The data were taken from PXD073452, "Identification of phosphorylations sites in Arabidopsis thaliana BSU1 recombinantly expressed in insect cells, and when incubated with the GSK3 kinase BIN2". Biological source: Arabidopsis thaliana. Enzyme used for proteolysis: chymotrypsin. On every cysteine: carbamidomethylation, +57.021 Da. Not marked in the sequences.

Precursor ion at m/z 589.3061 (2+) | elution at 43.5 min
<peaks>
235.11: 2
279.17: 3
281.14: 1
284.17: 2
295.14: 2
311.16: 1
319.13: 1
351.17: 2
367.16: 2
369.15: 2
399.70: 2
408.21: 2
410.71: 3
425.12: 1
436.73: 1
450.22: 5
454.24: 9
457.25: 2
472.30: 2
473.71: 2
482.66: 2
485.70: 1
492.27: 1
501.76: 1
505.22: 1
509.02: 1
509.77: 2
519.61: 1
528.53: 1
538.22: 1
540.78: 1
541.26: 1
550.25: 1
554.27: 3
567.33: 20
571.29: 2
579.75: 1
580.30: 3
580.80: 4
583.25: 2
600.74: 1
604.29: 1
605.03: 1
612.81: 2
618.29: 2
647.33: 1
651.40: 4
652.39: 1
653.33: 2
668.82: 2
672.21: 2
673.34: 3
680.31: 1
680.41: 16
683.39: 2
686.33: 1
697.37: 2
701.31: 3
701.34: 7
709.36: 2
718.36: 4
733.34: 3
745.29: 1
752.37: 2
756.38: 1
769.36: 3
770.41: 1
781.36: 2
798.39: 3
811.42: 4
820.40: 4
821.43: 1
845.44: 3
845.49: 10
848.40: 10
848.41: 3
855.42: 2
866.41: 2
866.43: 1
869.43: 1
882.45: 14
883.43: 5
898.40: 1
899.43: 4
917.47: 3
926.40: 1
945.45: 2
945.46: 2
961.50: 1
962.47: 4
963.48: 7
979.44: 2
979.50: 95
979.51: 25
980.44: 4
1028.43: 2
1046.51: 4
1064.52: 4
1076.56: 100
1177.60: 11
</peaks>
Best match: TPPANRDFFL
Match confidence: confident
Lower-ranked matches: none
Mods: none
Elemental formula: C55H80N14O15
Calculated mass: 1176.5928 Da
Bond coverage: 9 of 9
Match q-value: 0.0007
Order not fixed by the main ion series: none
Peak assignments:
279.17 y2
450.22 b8^2
541.26 y4
554.27 internal PANRD
580.30 parent-18^2
580.80 parent-17^2
697.37 y5
701.34 internal PANRDF
752.37 b7
811.42 y6
882.45 y7
899.43 b8
961.50 y8-18
962.47 y8-17
979.50 y8
1046.51 b9
1076.56 y9
1177.60 parent